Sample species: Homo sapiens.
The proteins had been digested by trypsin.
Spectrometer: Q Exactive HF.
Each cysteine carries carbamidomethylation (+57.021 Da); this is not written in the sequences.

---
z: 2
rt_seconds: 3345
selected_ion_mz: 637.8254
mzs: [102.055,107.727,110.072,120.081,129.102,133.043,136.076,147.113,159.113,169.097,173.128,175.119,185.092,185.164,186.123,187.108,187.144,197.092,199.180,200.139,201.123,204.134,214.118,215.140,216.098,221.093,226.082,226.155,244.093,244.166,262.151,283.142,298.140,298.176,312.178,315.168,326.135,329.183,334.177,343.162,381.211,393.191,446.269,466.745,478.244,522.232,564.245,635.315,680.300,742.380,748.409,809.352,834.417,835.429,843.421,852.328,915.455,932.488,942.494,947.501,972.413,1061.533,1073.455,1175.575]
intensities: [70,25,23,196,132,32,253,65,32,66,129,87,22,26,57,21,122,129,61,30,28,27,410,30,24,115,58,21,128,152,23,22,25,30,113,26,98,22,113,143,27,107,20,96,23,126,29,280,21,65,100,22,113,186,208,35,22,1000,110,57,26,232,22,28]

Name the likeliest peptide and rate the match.
  VNEPSILEMSR: 99%

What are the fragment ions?
102.06 [Imm-E]; 173.13 [int SI-CO]; 175.12 [y1+]; 185.09 [int PS]; 186.12 [a2+]; 197.09 [b2-NH3+]; 201.12 [int SI]; 214.12 [b2+]; 216.10 [int NE-CO]; 226.08 [int NE-H2O]; 244.09 [int NE]; 262.15 [y2+]; 298.18 [int PSI]; 315.17 [a3+]; 326.14 [b3-NH3+]; 343.16 [b3+]; 393.19 [y3+]; 466.75 [y8++]; 522.23 [y4+]; 635.32 [y5+]; 748.41 [y6+]; 835.43 [y7+]; 915.46 [y8-NH3+]; 932.49 [y8+]; 1061.53 [y9+]; 1175.58 [y10+]
Probable second peptide in the scan: YGLVTYATYPK (2+), giving 147.11 [y1+]; 221.09 [b2+]; 244.17 [y2+]; 334.18 [b3+]; 742.38 [y6+]; 843.42 [y7+]; 942.49 [y8+]